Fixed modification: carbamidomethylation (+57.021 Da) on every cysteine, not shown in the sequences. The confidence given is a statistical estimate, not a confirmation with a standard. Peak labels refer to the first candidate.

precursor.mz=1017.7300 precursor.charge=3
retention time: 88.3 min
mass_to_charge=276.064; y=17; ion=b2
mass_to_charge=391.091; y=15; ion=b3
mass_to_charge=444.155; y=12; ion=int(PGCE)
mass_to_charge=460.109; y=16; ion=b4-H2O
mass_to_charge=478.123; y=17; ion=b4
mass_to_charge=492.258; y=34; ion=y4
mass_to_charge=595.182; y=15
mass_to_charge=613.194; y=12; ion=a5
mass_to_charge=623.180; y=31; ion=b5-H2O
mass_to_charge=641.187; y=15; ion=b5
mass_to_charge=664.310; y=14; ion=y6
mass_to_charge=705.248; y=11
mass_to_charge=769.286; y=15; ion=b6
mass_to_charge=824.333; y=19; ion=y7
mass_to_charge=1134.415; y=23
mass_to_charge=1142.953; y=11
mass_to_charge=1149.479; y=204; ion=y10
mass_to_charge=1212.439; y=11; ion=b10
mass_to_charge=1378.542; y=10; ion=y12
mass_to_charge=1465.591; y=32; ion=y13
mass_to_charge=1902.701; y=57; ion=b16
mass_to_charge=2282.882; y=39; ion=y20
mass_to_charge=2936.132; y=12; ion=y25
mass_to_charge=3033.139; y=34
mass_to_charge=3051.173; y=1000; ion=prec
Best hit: DCDSYKPGCETCISNDPNNCGDCGKK (secure, 99%)
Modifications: only the fixed ones
Molecular formula: C117H183N37O49S5
Calculated mass: 3050.1569 Da
Mass error: +3.7 ppm
Share of listed intensity explained: 94%
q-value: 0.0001

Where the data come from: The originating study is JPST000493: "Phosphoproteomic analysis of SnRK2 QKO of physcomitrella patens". Experimental condition: organism: Physcomitrella patens. The digestion used trypsin. These spectra were measured on TripleTOF 5600.